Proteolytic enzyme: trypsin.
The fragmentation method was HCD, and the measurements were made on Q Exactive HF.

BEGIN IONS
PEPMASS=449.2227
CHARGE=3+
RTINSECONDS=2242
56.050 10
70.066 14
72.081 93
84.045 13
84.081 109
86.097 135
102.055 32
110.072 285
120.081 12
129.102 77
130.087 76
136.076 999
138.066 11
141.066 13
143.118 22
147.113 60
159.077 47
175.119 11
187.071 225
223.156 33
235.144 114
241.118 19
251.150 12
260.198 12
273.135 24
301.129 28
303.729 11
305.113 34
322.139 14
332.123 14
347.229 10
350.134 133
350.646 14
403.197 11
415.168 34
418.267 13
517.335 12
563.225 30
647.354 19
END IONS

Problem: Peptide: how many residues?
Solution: 11 residues.

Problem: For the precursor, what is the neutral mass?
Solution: 1344.646 Da, the result of (m/z minus 1.00728) times 3.

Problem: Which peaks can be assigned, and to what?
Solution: y1 +K 147.113, y2 +L 260.198, y3 +S 347.229, y4 +A 418.267, y5 +V 517.335, b2 +HY 301.129, b4 +FD 563.225, b5 2+ +H 350.646, b6 2+ +E 415.168, y1-H2O 129.102, y1-NH3 130.087, a2 273.135, int. AS-H2O 141.066, int. AS 159.077, imm. V 72.081, imm. E-H2O 84.045, imm. K-NH3 84.081, imm. L/I 86.097, imm. E 102.055, imm. H 110.072, imm. F 120.081, imm. Y 136.076

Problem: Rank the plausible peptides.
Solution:
- HYFDHEVASLK [secure, 99%]

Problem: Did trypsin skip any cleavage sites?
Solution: None.

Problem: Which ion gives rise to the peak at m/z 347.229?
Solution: m/z 347.229 is identified as y3, representing the last 3 residues (SLK), charge 1+.

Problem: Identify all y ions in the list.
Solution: y1, y2, y3, y4 and y5.